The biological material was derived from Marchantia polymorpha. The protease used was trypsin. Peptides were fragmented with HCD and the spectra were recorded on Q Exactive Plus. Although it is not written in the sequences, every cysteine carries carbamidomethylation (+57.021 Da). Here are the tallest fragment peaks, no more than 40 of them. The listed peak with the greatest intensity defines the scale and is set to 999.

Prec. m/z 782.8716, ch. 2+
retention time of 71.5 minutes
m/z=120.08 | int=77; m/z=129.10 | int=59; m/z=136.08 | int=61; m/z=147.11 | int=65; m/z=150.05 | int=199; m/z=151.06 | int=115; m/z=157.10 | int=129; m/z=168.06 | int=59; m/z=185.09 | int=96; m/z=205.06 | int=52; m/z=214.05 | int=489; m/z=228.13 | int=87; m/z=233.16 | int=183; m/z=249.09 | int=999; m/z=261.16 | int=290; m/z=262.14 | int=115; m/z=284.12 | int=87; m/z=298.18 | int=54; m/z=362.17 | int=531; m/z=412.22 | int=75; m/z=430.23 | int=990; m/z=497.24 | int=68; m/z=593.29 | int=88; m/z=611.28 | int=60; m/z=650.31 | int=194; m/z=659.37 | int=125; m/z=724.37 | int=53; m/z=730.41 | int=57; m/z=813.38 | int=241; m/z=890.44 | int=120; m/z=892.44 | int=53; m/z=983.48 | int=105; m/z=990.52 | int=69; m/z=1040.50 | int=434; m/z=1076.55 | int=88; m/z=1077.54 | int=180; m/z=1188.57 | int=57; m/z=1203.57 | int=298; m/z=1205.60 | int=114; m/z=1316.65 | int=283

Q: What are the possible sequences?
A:
1. TM(+15.99)LYGGIYGYPADK: near certain, 99%

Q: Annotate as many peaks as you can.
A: {"147.11": "y1", "262.14": "y2", "430.23": "y4", "593.29": "y5", "650.31": "y6", "813.38": "y7", "983.48": "y9", "1040.50": "y10", "1203.57": "y11", "1316.65": "y12", "249.09": "b2", "362.17": "b3", "129.10": "y1-18", "412.22": "y4-18", "185.09": "b2-64", "298.18": "b3-64", "228.13": "int. GGI", "284.12": "int. PAD", "497.24": "int. IYGY", "136.08": "imm. Y"}

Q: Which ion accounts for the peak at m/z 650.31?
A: Peak m/z 650.31 -> y6: the last 6 residues (GYPADK), charge 1+.

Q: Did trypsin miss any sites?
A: Zero missed sites.

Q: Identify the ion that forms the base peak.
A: The signal at m/z 249.09 is annotated b2: the first 2 residues (TM), charge 1+.